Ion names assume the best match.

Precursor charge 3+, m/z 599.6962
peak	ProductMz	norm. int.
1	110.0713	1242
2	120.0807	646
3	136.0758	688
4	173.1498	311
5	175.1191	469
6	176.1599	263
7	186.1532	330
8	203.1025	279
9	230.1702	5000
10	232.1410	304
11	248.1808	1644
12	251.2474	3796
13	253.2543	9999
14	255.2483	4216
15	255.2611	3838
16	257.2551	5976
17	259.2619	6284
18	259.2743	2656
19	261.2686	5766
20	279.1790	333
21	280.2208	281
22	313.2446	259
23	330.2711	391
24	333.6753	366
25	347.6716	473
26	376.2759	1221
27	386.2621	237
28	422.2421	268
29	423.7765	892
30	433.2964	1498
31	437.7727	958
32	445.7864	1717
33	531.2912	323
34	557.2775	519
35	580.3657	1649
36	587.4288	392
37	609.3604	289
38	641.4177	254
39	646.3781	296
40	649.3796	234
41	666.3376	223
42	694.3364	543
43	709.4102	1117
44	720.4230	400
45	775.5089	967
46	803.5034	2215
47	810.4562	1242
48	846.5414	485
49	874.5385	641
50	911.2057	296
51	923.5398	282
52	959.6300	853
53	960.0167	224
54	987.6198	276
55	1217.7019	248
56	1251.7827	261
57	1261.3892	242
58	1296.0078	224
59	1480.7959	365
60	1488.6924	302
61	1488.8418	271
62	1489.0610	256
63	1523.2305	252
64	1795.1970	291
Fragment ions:
y1 +K(tmt) 376.28
y2 +G 433.30
y3 +F 580.37
y4 +E 709.41
y5 +T 810.46
y6 +I 923.54
b1 +(tmt)-K(tmt) 587.43
b3 +SE 803.50
b4 +A 874.54
b4^2 437.77
b5 +I 987.62
b7^2 +TE 609.36
a3 775.51
a4 846.54
a5 959.63
imm. F 120.08
whole tag 230.17
Candidates, best first: {"(tmt)-K(tmt)SEAITEFGK(tmt)": "high, 99%"}
Formula: C73[13C]12H140N15[15N]3O23
Monoisotopic mass: 1796.0652 Da
Share of listed intensity explained: 25%
Source protein: Poly [ADP-ribose] polymerase (MGAL_10B032600, A0A8B6CYA7)
Residues: 1560-1569
Species: Mytilus galloprovincialis
Precursor neutral mass: 1796.067 Da
Order not shown by the fragments: S2-E3

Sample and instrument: The sample under study is from Mytilus galloprovincialis. Recorded for this sample: material: oocytes; multiplexed conditions: seawater control, DMSO 1.5 M, ethylene glycol 1.5 M, each cryoprotectant with flash freezing or monitored slow freezing; fraction: 6. The protease here was trypsin. Spectra were acquired on LTQ Orbitrap Elite.